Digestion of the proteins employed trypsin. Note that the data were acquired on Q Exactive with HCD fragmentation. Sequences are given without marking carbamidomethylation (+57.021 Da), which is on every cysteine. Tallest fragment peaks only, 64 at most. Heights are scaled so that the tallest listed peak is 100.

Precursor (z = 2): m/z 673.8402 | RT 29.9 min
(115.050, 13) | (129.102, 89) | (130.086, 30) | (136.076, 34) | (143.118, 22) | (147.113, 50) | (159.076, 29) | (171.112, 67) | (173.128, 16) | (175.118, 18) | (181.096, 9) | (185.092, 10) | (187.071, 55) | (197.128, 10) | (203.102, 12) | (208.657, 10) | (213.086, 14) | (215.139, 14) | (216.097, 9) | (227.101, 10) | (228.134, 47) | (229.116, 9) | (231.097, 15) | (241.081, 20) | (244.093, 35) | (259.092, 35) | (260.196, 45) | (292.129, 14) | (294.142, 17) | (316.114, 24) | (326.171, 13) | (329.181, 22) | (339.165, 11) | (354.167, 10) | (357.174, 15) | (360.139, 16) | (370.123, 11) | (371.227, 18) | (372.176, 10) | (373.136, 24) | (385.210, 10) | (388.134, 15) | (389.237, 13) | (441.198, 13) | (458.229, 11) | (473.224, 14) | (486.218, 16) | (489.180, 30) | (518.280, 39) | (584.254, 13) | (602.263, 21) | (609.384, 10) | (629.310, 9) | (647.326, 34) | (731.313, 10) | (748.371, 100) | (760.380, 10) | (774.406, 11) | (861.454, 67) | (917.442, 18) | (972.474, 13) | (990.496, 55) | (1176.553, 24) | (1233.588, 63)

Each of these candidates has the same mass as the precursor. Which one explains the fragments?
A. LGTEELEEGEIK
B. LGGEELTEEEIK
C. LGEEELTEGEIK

B, sequence LGGEELTEEEIK.

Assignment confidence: very high, 99%
Interpreted peaks: int GG at 115.05, y1-H2O at 129.10, y1-NH3 at 130.09, a2 at 143.12, y1 at 147.11, int GE-CO at 159.08, b2 at 171.11, int GE at 187.07, int LT-H2O at 197.13, int TE-CO at 203.10, int TE-H2O at 213.09, int LT at 215.14, b3 at 228.13, int TE at 231.10, int EE-H2O at 241.08, int GGE at 244.09, int EE at 259.09, y2 at 260.20, int GEE at 316.11, a4 at 329.18, b4-H2O at 339.17, int EEL-H2O at 354.17, b4 at 357.17, int TEE at 360.14, int EEE-H2O at 370.12, y3-H2O at 371.23, int EEL at 372.18, int GGEE at 373.14, int EEE at 388.13, y3 at 389.24, int EELT at 473.22, b5 at 486.22, int TEEE at 489.18, y4 at 518.28, y5-H2O at 629.31, y5 at 647.33, y6 at 748.37, y7 at 861.45, y8 at 990.50, y10 at 1176.55, y11 at 1233.59